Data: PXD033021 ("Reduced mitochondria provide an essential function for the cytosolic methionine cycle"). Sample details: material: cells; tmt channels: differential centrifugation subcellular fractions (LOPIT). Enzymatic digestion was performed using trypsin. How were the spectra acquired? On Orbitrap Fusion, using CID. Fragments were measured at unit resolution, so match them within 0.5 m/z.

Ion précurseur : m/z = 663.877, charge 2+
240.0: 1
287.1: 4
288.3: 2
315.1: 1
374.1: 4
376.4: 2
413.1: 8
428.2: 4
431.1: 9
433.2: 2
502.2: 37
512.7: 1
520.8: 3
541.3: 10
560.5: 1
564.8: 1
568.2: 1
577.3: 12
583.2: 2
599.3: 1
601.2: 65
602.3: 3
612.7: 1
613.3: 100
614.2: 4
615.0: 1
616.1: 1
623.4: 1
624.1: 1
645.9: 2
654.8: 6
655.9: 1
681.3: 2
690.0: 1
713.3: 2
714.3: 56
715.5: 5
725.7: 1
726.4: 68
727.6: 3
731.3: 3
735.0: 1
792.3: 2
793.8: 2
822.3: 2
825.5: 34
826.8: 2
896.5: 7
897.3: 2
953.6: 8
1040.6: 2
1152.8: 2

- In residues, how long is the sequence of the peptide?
  Peptide length = 12 residues.

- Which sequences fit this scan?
  [Acetyl]-MLSGAVLPDLLR [very high, 99%]

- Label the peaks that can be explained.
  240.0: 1 [unassigned]
287.1: 4 [b2]
288.3: 2 [unassigned]
315.1: 1 [unassigned]
374.1: 4 [b3]
376.4: 2 [unassigned]
413.1: 8 [b4-H2O]
428.2: 4 [unassigned]
431.1: 9 [b4]
433.2: 2 [unassigned]
502.2: 37 [b5]
512.7: 1 [unassigned]
520.8: 3 [y10++]
541.3: 10 [unassigned]
560.5: 1 [unassigned]
564.8: 1 [unassigned]
568.2: 1 [unassigned]
577.3: 12 [y11++]
583.2: 2 [unassigned]
599.3: 1 [unassigned]
601.2: 65 [b6]
602.3: 3 [b6 M+1]
612.7: 1 [unassigned]
613.3: 100 [y5]
614.2: 4 [y5 M+1]
615.0: 1 [unassigned]
616.1: 1 [unassigned]
623.4: 1 [unassigned]
624.1: 1 [unassigned]
645.9: 2 [unassigned]
654.8: 6 [parent-H2O++]
655.9: 1 [unassigned]
681.3: 2 [unassigned]
690.0: 1 [unassigned]
713.3: 2 [unassigned]
714.3: 56 [b7]
715.5: 5 [unassigned]
725.7: 1 [unassigned]
726.4: 68 [y6]
727.6: 3 [unassigned]
731.3: 3 [unassigned]
735.0: 1 [unassigned]
792.3: 2 [unassigned]
793.8: 2 [unassigned]
822.3: 2 [unassigned]
825.5: 34 [y7]
826.8: 2 [unassigned]
896.5: 7 [y8]
897.3: 2 [y8 M+1]
953.6: 8 [y9]
1040.6: 2 [y10]
1152.8: 2 [unassigned]

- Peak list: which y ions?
  y5, y6, y7, y8, y9, y10 and y11.

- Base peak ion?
  The ion y5 accounts for m/z 613.3: the last 5 residues (PDLLR), charge 1+.

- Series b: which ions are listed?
  b2, b3, b4, b5, b6 and b7.

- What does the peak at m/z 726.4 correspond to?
  For m/z 726.4, the assignment is y6: the last 6 residues (LPDLLR), charge 1+.